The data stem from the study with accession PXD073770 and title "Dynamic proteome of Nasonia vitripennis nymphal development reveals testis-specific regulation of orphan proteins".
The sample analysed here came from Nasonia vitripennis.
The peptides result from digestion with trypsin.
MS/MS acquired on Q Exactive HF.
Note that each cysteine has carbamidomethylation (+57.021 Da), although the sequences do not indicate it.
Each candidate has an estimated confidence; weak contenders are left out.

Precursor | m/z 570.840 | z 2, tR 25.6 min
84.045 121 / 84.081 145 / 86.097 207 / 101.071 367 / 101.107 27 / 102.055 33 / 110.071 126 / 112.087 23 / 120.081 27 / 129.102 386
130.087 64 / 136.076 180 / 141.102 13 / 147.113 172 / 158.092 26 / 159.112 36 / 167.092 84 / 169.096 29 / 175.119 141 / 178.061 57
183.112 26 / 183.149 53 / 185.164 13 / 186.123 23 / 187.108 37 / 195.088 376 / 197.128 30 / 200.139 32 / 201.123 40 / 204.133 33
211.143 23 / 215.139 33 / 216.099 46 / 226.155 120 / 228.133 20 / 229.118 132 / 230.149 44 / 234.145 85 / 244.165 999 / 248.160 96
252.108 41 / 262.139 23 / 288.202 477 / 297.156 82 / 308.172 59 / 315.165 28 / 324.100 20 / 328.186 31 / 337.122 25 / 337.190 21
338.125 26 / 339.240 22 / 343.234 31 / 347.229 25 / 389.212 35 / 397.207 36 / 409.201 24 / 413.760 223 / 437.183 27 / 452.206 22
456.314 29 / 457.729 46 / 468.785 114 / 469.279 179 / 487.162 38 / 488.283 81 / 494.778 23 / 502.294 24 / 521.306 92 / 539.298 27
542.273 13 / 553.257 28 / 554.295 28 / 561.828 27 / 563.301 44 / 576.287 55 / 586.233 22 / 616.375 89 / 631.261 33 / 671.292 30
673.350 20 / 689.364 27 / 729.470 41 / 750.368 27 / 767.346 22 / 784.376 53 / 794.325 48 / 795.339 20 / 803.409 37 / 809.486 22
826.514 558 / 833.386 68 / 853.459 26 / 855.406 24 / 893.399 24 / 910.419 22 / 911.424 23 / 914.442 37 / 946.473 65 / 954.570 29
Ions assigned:
* 175.119 = y1 +R
* 288.202 = y2 +L
* 488.283 = y4 +AE
* 616.375 = y5 +K
* 729.470 = y6 +I
* 826.514 = y7 +P
* 413.760 = y7++
* 954.570 = y8 +Q
* 521.306 = y9++ +S
* 187.108 = b2 +VS
* 315.165 = b3 +Q
* 158.092 = y1-NH3
* 809.486 = y7-NH3
* 468.785 = y8-H2O++
* 469.279 = y8-NH3++
* 169.096 = b2-H2O
* 297.156 = b3-H2O
* 159.112 = a2
* 561.828 = p-H2O++
* 339.240 = internal-PIK
* 84.045 = Imm-E-H2O
* 84.081 = Imm-K-NH3
* 86.097 = Imm-L/I
* 101.071 = Imm-Q
* 101.107 = Imm-K
* 102.055 = Imm-E
* 112.087 = Imm-R-NH3
Putative peptide: VSQPIKAELR [very strong]
Modified residues: none | Monoisotopic mass: 1139.6663 Da | From protein: Protein phosphatase PP2A regulatory subunit A (100117468, A0A7M7T7M8) | Taxon: Nasonia vitripennis | Neutral mass: 1139.665 Da | Order taken from the database: A7-E8